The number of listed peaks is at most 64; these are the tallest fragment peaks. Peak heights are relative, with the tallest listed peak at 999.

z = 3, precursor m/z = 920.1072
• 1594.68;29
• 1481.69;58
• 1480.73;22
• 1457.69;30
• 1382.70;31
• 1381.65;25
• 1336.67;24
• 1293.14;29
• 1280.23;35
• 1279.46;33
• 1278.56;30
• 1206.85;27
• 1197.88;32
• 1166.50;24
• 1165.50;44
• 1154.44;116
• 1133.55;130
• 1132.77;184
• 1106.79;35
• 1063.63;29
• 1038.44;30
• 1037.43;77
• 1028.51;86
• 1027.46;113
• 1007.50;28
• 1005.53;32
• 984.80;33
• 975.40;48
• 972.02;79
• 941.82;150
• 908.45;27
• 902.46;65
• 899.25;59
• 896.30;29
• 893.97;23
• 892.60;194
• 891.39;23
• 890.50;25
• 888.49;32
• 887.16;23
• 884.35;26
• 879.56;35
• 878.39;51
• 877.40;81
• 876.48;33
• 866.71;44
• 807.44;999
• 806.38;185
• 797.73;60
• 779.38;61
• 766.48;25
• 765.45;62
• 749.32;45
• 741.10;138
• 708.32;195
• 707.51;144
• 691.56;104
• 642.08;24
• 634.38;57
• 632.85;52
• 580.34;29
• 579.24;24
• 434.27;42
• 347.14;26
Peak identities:
- 347.14: y3
- 434.27: y4
- 634.38: y6
- 691.56: b10^2
- 708.32: a4
- 741.10: b11^2
- 749.32: y7
- 877.40: y9
- 878.39: y9+i
- 941.82: b14^2
- 1005.53: b16^2
- 1027.46: b6
- 1028.51: b6+i
- 1037.43: y10
- 1038.44: y10+i
- 1154.44: b19-18^2 or b19-17^2
- 1165.50: y11
- 1166.50: y11+i
- 1278.56: y12
- 1381.65: b10
- 1480.73: b11
Peptide matches: {"(+229.16)-VM(+15.99)EMYQPSAVVLQC(+57.02)GADSLSGDR": "weak", "(+229.16)-VMEM(+15.99)YQPSAVVLQC(+57.02)GADSLSGDR": "weak"}
Localization is not certain.
Taxon: Homo sapiens

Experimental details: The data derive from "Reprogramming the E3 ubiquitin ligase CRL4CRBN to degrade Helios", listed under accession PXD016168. In terms of species, the sample is from Homo sapiens. Conditions of this sample: run type: fraction series; strain: Jurkat; material: cells; health: T-cell acute lymphoblastic leukemia cell line; time: 4 hours; tmt channels: vehicle (DMSO) x3, ALV1 1 µM, ALV2 1 µM; fraction: 1. The sample was digested using trypsin. Instrument: Orbitrap Fusion Lumos; fragmentation: CID. Fragments were measured at unit resolution, so match them within 0.5 m/z.